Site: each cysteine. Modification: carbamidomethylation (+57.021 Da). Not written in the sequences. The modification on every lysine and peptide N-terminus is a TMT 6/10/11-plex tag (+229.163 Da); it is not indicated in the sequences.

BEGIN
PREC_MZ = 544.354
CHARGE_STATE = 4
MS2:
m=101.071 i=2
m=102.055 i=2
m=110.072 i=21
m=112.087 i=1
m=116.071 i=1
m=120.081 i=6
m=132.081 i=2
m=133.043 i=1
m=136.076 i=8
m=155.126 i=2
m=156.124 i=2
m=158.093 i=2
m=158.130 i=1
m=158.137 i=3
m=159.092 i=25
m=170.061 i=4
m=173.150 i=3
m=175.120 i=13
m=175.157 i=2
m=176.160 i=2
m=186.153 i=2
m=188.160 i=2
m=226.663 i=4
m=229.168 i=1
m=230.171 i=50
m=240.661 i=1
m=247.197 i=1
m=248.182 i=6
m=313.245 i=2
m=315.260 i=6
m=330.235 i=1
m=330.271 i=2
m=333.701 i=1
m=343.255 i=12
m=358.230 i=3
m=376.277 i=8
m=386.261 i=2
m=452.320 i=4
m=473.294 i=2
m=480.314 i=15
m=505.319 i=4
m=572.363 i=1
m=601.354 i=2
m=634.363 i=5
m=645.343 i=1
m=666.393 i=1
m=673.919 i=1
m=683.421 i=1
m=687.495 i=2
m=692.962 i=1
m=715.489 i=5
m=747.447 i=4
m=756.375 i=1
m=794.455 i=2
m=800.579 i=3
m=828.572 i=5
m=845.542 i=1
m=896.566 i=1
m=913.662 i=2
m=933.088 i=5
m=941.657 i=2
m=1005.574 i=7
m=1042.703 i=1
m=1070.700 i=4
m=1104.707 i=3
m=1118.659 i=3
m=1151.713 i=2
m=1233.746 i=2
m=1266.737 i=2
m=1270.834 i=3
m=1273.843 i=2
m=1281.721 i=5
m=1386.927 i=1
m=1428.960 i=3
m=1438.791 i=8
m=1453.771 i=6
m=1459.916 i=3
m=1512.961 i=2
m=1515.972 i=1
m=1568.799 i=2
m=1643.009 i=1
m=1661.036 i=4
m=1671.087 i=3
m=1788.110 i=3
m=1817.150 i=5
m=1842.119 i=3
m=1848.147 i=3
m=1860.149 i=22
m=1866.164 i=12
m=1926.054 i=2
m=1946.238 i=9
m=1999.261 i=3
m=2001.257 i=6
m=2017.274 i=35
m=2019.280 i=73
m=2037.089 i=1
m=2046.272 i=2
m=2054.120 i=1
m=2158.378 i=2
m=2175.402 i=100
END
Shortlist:
1. QKLLEKIEEK	good, 90%
Elemental formula: C88[13C]16H180N18[15N]4O26
Matched intensity: 18%
Backbone bonds with an ion: 9 of 9
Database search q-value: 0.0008
Species: Homo sapiens
Residues whose order the peaks leave open: none
Peak assignments: 230.17 [intact tag]; 376.28 [y1]; 634.36 [y3]; 715.49 [b2]; 828.57 [b3]; 505.32 [y2]; 1070.70 [b5]; 747.45 [y4]; 1104.71 [y5]; 1459.92 [y8]; 358.23 [b1]; 800.58 [a3]; 1233.75 [y6]; 913.66 [a4]; 687.50 [a2]; 941.66 [b4]; 102.06 [Imm-E]; 101.07 [Imm-Q]; 330.24 [a1]; 673.92 [y7^2+]; 1042.70 [a5]

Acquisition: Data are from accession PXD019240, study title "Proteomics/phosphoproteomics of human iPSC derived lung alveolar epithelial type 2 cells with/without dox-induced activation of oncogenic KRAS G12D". The sample material stems from Homo sapiens. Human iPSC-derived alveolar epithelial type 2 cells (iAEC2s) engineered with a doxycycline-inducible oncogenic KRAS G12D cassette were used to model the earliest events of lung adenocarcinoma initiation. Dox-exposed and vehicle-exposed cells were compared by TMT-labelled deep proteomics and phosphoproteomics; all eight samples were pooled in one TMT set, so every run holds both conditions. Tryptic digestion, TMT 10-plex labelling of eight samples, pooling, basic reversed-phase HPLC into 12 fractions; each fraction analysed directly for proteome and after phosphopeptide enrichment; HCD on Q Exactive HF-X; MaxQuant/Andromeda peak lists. Conditions of this sample: strain: iPSC line with NKX2-1 GFP and SFTPC tdTomato reporters; material: iPSC-derived alveolar epithelial type 2 cells; genotype: doxycycline-inducible KRAS G12D in AAVS1; extract: whole proteome; tmt mix: doxycycline vs vehicle. Proteolytic enzyme: trypsin. The experiment used Q Exactive HF-X as its mass spectrometer. Charge deconvolution was applied to those fragments whose charge was readable.